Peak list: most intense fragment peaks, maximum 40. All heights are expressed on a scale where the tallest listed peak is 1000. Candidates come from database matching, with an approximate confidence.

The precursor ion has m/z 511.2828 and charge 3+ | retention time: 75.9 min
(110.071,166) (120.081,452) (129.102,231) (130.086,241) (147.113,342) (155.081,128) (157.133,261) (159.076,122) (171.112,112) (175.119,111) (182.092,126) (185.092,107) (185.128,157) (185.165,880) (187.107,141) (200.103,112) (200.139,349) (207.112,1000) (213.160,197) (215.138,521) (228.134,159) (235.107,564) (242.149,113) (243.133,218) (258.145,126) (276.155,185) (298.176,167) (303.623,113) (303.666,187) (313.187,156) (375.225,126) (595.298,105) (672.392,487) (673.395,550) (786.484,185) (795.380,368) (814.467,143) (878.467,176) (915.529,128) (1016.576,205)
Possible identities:
* VLQALEGLK(cm)M(ox)VEK, probability 0.40
Assigned peaks: {"y1-H2O": 129.102, "y1-NH3": 130.086, "y1": 147.113, "a2": 185.165, "b2": 213.160, "y2-H2O": 258.145, "y2": 276.155, "int(LQA)": 313.187, "y3": 375.225, "y7-CH4SO": 814.467, "y7": 878.467}

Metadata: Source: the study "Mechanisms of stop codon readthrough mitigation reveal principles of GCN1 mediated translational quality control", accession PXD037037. Organisms in this study: Caenorhabditis elegans and Homo sapiens. Peptides were generated by digestion with trypsin. The instrument in this experiment was Q Exactive HF; ions were fragmented by HCD.